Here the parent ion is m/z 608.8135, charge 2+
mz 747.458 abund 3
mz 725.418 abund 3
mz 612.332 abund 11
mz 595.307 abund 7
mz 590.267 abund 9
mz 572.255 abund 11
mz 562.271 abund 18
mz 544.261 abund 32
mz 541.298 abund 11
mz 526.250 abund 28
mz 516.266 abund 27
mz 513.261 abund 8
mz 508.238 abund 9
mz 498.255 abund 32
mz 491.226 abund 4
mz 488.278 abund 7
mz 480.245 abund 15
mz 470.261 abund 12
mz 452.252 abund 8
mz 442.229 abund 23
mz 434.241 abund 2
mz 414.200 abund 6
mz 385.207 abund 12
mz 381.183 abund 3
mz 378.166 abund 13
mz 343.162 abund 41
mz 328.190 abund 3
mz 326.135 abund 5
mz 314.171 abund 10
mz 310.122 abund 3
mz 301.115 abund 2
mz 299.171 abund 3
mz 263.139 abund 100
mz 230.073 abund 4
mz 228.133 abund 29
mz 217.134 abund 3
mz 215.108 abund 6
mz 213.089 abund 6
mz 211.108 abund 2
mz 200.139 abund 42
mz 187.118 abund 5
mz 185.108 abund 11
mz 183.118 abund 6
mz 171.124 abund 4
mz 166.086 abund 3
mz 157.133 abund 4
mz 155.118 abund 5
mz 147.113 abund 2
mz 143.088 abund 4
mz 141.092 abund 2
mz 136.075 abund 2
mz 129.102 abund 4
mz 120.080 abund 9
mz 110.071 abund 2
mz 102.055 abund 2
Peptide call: NIDVVAINDPF
Estimated confidence: almost certain, 99%
Mods: none; Calculated monoisotopic mass: 1215.6136 Da; Precursor mass error: -0.9 ppm; Explained intensity: 53%; Bond coverage: 9 of 10; Stretches of unproven order: N1-I2
Peak labels: {"120.080": "Imm-F", "166.086": "y1", "200.139": "a2", "211.108": "b2-NH3", "213.089": "int DP", "228.133": "b2", "263.139": "y2", "299.171": "int AIN", "314.171": "int DVV", "326.135": "b3-NH3", "343.162": "b3", "378.166": "y3", "385.207": "int DVVA", "414.200": "int AIND", "442.229": "b4", "541.298": "b5", "595.307": "b6-NH3", "612.332": "b6", "725.418": "b7"}

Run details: The protein sample was treated with trypsin for digestion.